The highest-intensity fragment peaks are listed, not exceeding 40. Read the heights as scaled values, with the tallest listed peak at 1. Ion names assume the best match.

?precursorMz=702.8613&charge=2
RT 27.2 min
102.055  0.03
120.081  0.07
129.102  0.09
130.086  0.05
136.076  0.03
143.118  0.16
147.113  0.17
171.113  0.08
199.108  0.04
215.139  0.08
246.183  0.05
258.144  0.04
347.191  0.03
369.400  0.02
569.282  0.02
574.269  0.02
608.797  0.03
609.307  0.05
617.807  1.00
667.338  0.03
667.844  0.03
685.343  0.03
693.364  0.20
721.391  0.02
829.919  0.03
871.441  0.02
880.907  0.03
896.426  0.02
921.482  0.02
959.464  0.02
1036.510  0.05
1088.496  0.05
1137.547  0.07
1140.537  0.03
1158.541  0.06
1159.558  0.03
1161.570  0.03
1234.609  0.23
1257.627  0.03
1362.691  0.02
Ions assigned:
* 102.06 = immonium E
* 120.08 = immonium F
* 129.10 = y_1-H2O
* 130.09 = y_1-NH3
* 143.12 = a_2
* 147.11 = y_1
* 171.11 = b_2
* 199.11 = PT internal
* 258.14 = y_2-H2O
* 347.19 = y_3
* 569.28 = y_10²⁺
* 608.80 = y_11-H2O²⁺
* 617.81 = y_11²⁺
* 667.34 = y_12²⁺
* 667.84 = y_12²⁺ M+1
* 721.39 = y_6
* 921.48 = y_8
* 1036.51 = y_9
* 1137.55 = y_10
* 1234.61 = y_11
Best candidate: AVPTDEARAFAEK
Reliability: high
Next best: none
Theoretical neutral mass: 1403.7045 Da; Error: +2.5 ppm; Bond coverage: 8 of 12; Stretches of unproven order: E6-A7, R8-F10, A11-E12

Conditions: Sample from Homo sapiens. Digestion was done with trypsin. Fragmentation used: HCD.